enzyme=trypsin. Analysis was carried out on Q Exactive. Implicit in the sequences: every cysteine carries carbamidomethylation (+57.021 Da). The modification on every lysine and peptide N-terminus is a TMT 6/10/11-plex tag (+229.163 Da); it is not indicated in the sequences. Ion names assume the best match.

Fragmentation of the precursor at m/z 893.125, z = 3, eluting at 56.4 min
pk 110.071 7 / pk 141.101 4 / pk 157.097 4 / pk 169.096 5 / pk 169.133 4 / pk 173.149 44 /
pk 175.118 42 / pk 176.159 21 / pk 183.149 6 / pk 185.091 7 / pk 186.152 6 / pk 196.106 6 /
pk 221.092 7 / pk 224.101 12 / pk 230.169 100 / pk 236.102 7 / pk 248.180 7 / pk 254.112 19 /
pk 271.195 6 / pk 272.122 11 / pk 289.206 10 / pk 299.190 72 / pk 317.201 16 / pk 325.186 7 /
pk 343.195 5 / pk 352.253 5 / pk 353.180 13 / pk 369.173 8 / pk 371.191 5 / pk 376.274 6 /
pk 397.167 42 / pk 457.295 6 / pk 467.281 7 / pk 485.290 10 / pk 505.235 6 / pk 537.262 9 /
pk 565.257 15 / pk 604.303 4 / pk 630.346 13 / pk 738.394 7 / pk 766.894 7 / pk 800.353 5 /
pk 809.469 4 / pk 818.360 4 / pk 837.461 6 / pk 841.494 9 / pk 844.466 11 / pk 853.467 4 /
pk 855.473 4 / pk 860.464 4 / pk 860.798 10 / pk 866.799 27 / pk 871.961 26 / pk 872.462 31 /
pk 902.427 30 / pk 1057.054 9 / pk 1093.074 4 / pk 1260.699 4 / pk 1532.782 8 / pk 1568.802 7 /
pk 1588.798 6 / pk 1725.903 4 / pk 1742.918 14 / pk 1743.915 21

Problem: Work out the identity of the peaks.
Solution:
ion	m/z
y1	175.118
y4	505.235
y5	604.303
y8	902.427
y9++	630.346
y12	1532.782
y12++	766.894
y14	1742.918
y14++	871.961
y18++	1057.054
b1	397.167
b3	565.257
y14-NH3	1725.903
b3-H3PO4	467.281
b6-H2O	818.360
b7-H3PO4	837.461
a1	369.173
a3	537.262
parent-H3PO4+++	860.464
internal-PSS-H2O	254.112
internal-PSS	272.122
internal-PAPS	353.180
internal-PSSV	371.191
internal-PLGSEK	841.494
cleaved tag	230.169
parent-H3PO4+++ iso1	860.798
y14++ iso1	872.462
y14 iso1	1743.915

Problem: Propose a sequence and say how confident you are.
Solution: S(ph)PAPSSVPLGSEKPSNVSQDR (prob. 0.98)

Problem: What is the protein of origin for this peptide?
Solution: Ankyrin repeat domain-containing protein 17 (ANKRD17, O75179), residues 2401 to 2421.